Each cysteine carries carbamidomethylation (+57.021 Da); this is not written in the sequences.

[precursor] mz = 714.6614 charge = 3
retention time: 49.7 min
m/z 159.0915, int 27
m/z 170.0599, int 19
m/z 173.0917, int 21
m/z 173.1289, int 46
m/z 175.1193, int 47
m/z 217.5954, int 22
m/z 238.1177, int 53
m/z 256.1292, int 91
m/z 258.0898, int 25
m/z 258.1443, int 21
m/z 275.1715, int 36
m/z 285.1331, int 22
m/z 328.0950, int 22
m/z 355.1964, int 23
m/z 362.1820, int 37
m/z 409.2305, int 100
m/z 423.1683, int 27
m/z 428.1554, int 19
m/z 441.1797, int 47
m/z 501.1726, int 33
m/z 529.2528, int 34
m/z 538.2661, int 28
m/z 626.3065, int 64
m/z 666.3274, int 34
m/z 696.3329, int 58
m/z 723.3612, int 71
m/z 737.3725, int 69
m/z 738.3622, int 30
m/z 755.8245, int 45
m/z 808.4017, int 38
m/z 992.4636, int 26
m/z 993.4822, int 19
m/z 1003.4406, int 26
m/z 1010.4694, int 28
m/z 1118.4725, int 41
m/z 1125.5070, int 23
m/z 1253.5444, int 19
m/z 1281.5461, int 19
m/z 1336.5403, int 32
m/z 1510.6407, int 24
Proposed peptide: ATTVTGTPCQDW[+15.9949]AAQEPHR
Estimated confidence: very likely
Modifications: oxidation on W12; Theoretical neutral mass: 2140.9596 Da; Mass error: +1.3 ppm; Intensity explained: 49%; Backbone bonds with an ion: 11 of 18; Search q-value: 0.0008; Protein: Plasminogen (PLG, P00747); Taxon: Homo sapiens; Neutral mass: 2140.962 Da; Residues whose order the peaks leave open: A1-T2, T3-T7, P8-C9, P17-H18
What each peak is: 409.2305: y3, 256.1292: b3-H2O, 737.3725: y6, 175.1193: y1, 755.8245: y12++, 808.4017: y7, 666.3274: y5, 501.1726: int PCQD, 538.2661: y4, 1010.4694: y8, 159.0915: immonium W, 992.4636: y8-H2O, 258.0898: int PC, 1510.6407: y12, 1125.5070: y9, 355.1964: b4-H2O, 258.1443: int VTG, 173.0917: b2, 1253.5444: y10

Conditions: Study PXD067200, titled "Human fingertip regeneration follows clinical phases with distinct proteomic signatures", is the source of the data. The biological source of the sample is Homo sapiens. Wound fluid proteins separated by gel; gel regions excised, reduced, alkylated, in-gel trypsin digested; retention time peptide standards spiked; nano-LC with trap column, 90 min gradient; Q Exactive HF data-dependent acquisition, label-free. The sample: material: wound fluid; clinical group: fingertip amputation wound; treatment: silicone finger cap. Proteolysis: trypsin. Spectra were acquired on Q Exactive HF.